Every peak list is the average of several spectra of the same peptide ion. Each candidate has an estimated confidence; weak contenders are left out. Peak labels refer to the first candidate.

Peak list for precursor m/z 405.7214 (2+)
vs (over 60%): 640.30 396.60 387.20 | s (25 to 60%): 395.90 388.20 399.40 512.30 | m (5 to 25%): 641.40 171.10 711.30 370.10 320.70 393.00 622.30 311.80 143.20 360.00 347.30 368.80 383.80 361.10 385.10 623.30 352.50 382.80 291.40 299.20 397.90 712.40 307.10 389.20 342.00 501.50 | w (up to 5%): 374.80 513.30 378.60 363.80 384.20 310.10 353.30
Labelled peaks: 310.10 -> y2+, 512.30 -> y4+, 640.30 -> y5+, 320.70 -> y5++, 711.30 -> y6+, 171.10 -> b2+, 299.20 -> b3+, 622.30 -> y5-H2O+, 311.80 -> y5-H2O++, 347.30 -> y6-H2O++, 143.20 -> a2+, 396.60 -> p-H2O++, 513.30 -> y4+ isotope, 641.40 -> y5+ isotope, 712.40 -> y6+ isotope
Call: VAQTTYK
How sure: probable
Formula: C36H59N9O12 | Intensity explained: 53% | Source protein: Probable proteasome subunit alpha type-2 (pre8, O94579) | Taxon: Schizosaccharomyces pombe | Order not shown by the fragments: Y6-K7

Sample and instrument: The specimen is from Schizosaccharomyces pombe. Fragmentation = CID. Low-resolution MS/MS; allow 0.5 m/z on fragment masses.